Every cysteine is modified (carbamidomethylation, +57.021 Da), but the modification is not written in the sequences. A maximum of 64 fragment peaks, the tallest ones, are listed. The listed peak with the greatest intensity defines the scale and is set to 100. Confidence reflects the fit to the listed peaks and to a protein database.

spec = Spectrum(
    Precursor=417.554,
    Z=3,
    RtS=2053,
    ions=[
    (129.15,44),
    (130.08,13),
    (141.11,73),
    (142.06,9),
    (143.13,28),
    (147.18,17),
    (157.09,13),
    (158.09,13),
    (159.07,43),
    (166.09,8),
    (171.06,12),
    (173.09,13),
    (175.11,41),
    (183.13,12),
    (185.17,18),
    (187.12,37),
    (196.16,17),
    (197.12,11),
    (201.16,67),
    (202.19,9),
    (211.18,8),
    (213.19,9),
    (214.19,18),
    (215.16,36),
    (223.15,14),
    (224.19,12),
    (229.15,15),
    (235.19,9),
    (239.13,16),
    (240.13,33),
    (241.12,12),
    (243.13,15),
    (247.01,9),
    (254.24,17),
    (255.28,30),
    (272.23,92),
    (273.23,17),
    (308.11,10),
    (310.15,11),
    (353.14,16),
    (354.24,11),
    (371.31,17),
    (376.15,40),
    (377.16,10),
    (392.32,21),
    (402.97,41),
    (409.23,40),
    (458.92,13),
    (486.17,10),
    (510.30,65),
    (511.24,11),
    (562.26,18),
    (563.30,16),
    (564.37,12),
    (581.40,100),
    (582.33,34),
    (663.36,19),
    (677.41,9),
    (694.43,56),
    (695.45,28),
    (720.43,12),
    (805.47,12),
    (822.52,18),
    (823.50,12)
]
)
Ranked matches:
* ADLEQLATHPR	near certain
Modified residues: none; Chemical formula: C53H87N17O18; Calculated monoisotopic mass: 1249.6415 Da; Share of listed intensity explained: 41%; Bonds covered: 8 of 10; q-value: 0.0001; Species: Mycolicibacterium smegmatis; Order taken from the database: A1-D2, L3-E4
Marked peaks:
a2 159.07
y1 175.11
b2 187.12
y2-H2O 254.24
y2 272.23
b7^2 371.31
y3 409.23
y4 510.30
y4 13C 511.24
y5 581.40
y5 13C 582.33
y6-NH3 677.41
y6 694.43
y6 13C 695.45
y7-NH3 805.47
y7 822.52

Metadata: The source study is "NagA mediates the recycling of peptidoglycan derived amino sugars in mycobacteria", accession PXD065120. Sample species: Mycolicibacterium smegmatis. Sample details: material: whole cells; medium: Middlebrook 7H9; time: mid-exponential phase (OD600 0.8); genotype: wild type. Enzyme: trypsin. The measurements were made on Orbitrap Fusion. The fragment scans are low resolution (about ±0.5 m/z).